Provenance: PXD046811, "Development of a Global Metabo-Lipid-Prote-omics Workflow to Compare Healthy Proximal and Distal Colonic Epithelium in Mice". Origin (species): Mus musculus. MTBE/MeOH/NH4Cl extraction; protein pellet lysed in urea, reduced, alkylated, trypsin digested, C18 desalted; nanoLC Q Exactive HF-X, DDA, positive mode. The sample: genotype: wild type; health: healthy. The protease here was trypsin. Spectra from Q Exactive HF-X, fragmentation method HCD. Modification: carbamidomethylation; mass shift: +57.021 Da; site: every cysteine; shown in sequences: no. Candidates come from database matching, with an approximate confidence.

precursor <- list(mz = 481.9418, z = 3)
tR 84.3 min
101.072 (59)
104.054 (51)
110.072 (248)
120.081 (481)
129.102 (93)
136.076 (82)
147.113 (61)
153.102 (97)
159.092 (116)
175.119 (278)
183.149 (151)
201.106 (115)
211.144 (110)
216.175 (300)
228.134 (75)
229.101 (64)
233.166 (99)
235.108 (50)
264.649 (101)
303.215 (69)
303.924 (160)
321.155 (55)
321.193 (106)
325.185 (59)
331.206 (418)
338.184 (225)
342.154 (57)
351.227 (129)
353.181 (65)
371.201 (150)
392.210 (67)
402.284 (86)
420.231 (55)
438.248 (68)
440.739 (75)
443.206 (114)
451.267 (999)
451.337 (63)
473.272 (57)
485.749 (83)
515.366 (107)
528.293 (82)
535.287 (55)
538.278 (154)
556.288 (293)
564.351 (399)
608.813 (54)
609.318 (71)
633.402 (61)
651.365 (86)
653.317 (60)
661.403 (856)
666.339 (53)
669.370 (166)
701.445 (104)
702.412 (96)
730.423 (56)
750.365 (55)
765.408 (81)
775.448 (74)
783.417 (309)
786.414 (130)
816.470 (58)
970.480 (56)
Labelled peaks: 110.072 Imm-H, 120.081 Imm-F, 136.076 Imm-Y, 175.119 y1, 183.149 int PL-CO, 211.144 int PL, 228.134 int IN, 321.155 y2-NH3, 325.185 int INP, 331.206 y5(2+), 338.184 y2, 342.154 b3, 392.210 b7(2+), 440.739 b8(2+), 443.206 b4, 451.267 y3, 528.293 a5, 538.278 b5-H2O, 556.288 b5, 564.351 y4, 651.365 b6-H2O, 661.403 y5, 669.370 b6, 765.408 b7-H2O, 775.448 y6, 783.417 b7
Sequence: FGHTLINPLLYR (99%)
Modified residues: none | Formula: C69H106N18O16 | Precursor error: +0.1 ppm | Matched intensity: 64% | Backbone bonds with an ion: 9 of 11 | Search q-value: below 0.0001 | Protein match: Peroxidasin homolog (Pxdn, Q3UQ28) | Position in protein: 1069-1080 | Organism: Mus musculus | Residues whose order the peaks leave open: F1-H3